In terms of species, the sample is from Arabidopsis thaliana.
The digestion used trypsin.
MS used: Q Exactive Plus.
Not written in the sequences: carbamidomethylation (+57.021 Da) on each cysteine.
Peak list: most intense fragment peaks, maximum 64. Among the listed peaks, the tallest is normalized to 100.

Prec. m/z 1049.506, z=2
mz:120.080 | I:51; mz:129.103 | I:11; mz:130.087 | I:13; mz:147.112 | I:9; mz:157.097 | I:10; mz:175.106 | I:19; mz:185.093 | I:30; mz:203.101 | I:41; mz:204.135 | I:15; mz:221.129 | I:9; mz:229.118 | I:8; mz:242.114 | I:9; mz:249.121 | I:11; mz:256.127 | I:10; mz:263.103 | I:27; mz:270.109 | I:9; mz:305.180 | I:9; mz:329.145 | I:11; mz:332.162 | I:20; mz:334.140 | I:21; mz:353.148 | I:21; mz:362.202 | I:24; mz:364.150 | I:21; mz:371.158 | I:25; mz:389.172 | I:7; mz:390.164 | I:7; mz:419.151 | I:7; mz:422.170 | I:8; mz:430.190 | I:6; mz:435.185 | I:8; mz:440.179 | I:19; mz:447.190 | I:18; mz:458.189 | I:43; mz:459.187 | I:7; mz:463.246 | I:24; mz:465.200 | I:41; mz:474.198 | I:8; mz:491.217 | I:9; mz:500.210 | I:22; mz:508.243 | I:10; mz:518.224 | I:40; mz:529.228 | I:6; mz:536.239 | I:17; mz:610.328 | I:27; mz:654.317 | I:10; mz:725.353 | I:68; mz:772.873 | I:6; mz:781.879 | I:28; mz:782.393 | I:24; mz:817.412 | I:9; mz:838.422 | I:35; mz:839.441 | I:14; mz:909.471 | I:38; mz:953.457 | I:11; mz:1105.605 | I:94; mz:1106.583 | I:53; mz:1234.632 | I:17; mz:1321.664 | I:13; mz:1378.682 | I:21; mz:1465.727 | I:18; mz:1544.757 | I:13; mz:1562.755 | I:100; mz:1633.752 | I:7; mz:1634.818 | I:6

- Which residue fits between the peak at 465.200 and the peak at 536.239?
  Difference 71.039, in line with alanine (A) (residue mass 71.037).

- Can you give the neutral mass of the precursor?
  Result 2096.997 Da; calc: (m/z − 1.00728) × 2.

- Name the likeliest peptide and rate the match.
  TTFDAPSGSEPVAIDFTGTGK (prob. 99%)

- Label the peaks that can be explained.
  y1 147.112
y2 204.135
y3 305.180
y4 362.202
y5 463.246
y6 610.328
y7 725.353
y8 838.422
y9 909.471
y11 1105.605
y12 1234.632
y13 1321.664
y14 1378.682
y15 1465.727
y16 1562.755
y16(2+) 781.879
y17(2+) 817.412
b2 203.101
b4 465.200
b5 536.239
y1-H2O 129.103
y1-NH3 130.087
y16-H2O 1544.757
y16-H2O(2+) 772.873
b2-H2O 185.093
b3-H2O 332.162
b4-H2O 447.190
b5-H2O 518.224
a2 175.106
a5 508.243
internal ID 229.118
internal PSG 242.114
internal APS 256.127
internal FD 263.103
internal PSGS 329.145
internal FDA 334.140
internal TFD 364.150
internal DAPS 371.158
internal TFDA 435.185
internal PSGSE 458.189
F immonium 120.080

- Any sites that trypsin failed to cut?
  None were missed.

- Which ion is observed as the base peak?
  It is y16 at m/z 1562.755: the last 16 residues (PSGSEPVAIDFTGTGK), charge 1+.

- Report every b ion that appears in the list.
  b2, b4 and b5.